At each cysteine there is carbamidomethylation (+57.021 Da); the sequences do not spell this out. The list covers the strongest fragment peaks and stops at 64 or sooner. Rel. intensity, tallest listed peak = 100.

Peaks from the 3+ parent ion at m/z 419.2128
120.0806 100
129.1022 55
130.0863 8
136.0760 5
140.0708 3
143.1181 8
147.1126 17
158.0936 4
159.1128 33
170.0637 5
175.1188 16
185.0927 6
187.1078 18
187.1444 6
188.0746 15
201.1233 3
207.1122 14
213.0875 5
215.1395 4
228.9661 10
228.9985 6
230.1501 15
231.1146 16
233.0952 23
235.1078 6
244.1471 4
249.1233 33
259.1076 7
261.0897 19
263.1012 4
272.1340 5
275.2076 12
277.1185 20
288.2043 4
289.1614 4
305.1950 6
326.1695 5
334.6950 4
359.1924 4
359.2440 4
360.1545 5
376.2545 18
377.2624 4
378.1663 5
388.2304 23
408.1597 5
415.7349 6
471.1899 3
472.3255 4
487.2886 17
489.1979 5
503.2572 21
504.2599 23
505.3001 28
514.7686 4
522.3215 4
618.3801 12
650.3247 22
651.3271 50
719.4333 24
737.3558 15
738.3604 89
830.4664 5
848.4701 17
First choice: MEFETIETKK [0.99]
Modified residues: none; Molecular formula: C55H90N12O19S; Monoisotopic mass: 1254.6166 Da; Precursor mass error: -0.0 ppm; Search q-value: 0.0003; Order not fixed by the main ion series: M1-E2
Identified fragments: 120.0806 -> Imm-F, 129.1022 -> y1-H2O+, 130.0863 -> y1-NH3+, 147.1126 -> y1+, 233.0952 -> a2+, 244.1471 -> y4-H2O++, 261.0897 -> b2+, 275.2076 -> y2+, 359.1924 -> ETK internal, 360.1545 -> FET-H2O internal, 376.2545 -> y3+, 378.1663 -> FET internal, 408.1597 -> b3+, 415.7349 -> y7-H2O++, 487.2886 -> y4-H2O+, 505.3001 -> y4+, 618.3801 -> y5+, 719.4333 -> y6+, 830.4664 -> y7-H2O+, 848.4701 -> y7+

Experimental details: Experimental condition: organism: Metallosphaera javensis; material: whole cells; treatment: none (host monoculture). Proteins were subjected to digestion with trypsin. The measurements used Orbitrap Exploris 480 as the mass spectrometer and HCD for fragmentation.